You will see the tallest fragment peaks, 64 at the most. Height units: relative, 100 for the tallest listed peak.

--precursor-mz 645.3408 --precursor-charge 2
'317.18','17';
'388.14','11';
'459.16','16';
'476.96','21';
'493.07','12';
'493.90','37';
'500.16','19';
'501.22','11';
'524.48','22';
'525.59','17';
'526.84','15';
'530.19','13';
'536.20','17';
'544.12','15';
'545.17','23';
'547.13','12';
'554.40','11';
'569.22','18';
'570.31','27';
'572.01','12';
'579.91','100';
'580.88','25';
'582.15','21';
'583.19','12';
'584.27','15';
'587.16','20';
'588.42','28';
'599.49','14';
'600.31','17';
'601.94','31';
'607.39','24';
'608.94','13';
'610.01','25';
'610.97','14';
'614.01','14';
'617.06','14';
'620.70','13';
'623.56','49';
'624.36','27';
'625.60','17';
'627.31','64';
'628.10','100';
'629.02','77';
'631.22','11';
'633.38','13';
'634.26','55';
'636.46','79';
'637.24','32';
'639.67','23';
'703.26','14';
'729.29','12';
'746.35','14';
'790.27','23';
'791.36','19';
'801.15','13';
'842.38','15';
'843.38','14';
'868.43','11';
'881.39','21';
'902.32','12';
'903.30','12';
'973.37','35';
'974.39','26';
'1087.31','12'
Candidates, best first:
* LLTGDSPFAANAL	0.80
Explained peaks:
y3 317.18
y4 388.14
y5 459.16
b5 500.16
b6-18 569.22
b6 587.16
p-18^2+ 636.46
y7 703.26
y8 790.27
b9 902.32
b10 973.37
b10 isotope 974.39

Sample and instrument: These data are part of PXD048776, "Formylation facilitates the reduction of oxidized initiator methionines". Organism of origin: Escherichia coli. Recorded for this sample: method: C18 nanoLC, Orbitrap Fusion Lumos, positive mode, DDA CID. The protein sample was treated with trypsin for digestion. The data were collected using CID fragmentation. Fragment tolerance: 0.5 m/z.